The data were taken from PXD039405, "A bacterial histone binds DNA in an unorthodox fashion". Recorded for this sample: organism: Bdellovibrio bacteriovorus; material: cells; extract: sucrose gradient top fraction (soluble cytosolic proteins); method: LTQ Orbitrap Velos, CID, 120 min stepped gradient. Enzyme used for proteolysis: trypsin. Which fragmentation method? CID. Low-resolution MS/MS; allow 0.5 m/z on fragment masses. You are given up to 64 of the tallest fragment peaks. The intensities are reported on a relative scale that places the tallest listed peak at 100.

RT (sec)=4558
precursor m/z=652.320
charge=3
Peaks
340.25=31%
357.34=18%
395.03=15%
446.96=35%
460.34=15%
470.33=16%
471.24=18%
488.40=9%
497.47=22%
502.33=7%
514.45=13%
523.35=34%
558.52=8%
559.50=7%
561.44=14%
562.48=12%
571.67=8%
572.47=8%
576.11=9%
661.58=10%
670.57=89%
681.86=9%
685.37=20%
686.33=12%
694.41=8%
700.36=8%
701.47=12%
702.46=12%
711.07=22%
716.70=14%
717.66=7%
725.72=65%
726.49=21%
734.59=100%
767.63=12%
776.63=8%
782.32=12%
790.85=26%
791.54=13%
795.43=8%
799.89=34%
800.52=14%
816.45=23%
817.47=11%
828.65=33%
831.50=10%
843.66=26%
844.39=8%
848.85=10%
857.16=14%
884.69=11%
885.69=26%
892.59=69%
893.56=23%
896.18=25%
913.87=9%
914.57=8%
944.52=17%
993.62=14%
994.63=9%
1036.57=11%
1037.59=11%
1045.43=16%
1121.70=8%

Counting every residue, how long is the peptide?
A total of 19 residues.

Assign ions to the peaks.
340.25 = b5-NH3 or y3-NH3; 357.34 = y3; 446.96 = y8++; 470.33 = y4; 471.24 = b6-NH3; 488.40 = b6 or y9-H2O++; 497.47 = y9++; 523.35 = b11-H2O++; 561.44 = y10++; 670.57 = y12++; 685.37 = b8-H2O; 694.41 = y6; 734.59 = y13++; 795.43 = y7; 799.89 = b16++ or y14++; 828.65 = y15++; 857.16 = y16++; 885.69 = y17++; 892.59 = y8; 893.56 = y8 isotope; 896.18 = b18-H2O++; 913.87 = y18++; 993.62 = y9; 994.63 = y9 isotope; 1121.70 = y10

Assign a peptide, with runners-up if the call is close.
  QGGGGMQSMQTPTSHLPIK, very strong, 99%

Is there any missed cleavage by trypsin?
No site was missed.